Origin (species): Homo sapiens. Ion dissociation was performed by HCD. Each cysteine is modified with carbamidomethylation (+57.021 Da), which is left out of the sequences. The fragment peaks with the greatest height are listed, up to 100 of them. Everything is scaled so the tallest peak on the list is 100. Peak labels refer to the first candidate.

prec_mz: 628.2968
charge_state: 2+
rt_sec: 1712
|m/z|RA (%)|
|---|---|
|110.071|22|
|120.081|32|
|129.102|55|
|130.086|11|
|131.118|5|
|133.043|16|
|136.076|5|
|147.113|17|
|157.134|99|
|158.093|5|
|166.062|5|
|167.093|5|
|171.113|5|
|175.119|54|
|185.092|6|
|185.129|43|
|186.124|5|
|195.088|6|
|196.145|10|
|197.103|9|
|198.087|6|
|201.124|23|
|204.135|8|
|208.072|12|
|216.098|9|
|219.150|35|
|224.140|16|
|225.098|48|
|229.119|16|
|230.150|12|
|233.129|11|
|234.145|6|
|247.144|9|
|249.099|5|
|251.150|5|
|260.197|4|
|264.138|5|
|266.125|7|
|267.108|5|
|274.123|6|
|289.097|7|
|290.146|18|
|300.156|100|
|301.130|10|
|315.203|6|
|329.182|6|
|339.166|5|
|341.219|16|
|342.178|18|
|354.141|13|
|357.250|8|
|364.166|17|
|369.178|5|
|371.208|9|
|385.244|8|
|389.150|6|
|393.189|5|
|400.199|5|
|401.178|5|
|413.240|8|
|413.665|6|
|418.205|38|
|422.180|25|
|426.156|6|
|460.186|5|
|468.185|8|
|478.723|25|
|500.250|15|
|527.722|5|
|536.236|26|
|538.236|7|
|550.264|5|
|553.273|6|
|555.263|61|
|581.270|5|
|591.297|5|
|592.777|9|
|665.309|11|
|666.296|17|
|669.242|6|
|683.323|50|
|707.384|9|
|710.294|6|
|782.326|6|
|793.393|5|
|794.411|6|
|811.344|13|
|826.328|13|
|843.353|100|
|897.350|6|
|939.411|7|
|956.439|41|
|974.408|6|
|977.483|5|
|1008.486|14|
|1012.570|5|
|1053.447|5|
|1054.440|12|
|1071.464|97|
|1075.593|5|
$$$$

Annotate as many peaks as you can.
y1 +R = 175.12 | y2 +D = 290.15 | y3 +Q = 418.21 | y4 +H = 555.26 | y5 +Q = 683.32 | y6 +C = 843.35 | y6^2+ = 422.18 | y7 +L = 956.44 | y7^2+ = 478.72 | y8 +D = 1071.46 | y8^2+ = 536.24 | y9^2+ +L = 592.78 | b2 +AL = 185.13 | b3 +D = 300.16 | b4 +L = 413.24 | y1-17 = 158.09 | y3-18 = 400.20 | y3-17 = 401.18 | y4-17 = 538.24 | y5-18 = 665.31 | y5-17 = 666.30 | y6-17 = 826.33 | y6-17^2+ = 413.67 | y7-17 = 939.41 | y8-18 = 1053.45 | y8-17 = 1054.44 | y8-17^2+ = 527.72 | a2 = 157.13 | a4 = 385.24 | int. LD-28 = 201.12 | int. LD = 229.12 | int. QH = 266.13 | int. LC = 274.12 | int. CQ = 289.10 | int. DLC = 389.15 | int. CQH = 426.16 | imm. H = 110.07 | imm. C(cam) = 133.04

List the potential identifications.
ALDLCQHQDR (very high, 99%)

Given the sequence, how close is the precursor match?
m/z calculated: 628.2960. Resulting error: +1.2 ppm.

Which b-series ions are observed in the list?
b2, b3 and b4.